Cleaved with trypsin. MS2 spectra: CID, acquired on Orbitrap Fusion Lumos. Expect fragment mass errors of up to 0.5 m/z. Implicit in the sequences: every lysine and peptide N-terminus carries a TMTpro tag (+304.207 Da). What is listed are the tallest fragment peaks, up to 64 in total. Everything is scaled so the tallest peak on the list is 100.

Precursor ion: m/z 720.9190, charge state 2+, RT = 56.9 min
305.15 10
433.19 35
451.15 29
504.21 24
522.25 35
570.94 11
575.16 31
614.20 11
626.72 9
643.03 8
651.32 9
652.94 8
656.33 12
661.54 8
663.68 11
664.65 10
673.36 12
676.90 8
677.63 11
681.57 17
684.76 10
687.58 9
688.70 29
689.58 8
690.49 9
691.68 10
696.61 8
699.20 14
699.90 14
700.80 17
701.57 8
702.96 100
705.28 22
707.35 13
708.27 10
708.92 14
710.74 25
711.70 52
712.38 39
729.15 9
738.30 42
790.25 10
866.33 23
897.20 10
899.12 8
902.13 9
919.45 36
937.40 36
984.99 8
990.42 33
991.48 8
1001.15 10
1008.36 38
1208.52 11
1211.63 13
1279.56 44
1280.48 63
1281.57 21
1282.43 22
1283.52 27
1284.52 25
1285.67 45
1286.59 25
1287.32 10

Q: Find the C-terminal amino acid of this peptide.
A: K (lysine).

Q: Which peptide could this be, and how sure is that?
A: QAAQSEAK
Certainty: confident

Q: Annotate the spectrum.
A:
433.19 b1
451.15 y1
504.21 b2
522.25 y2
575.16 b3
651.32 y3
711.70 precursor-18^2+
738.30 y4
790.25 b5
866.33 y5
919.45 b6
937.40 y6
990.42 b7
991.48 b7 iso1
1008.36 y7

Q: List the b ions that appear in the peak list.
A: b1, b2, b3, b5, b6 and b7.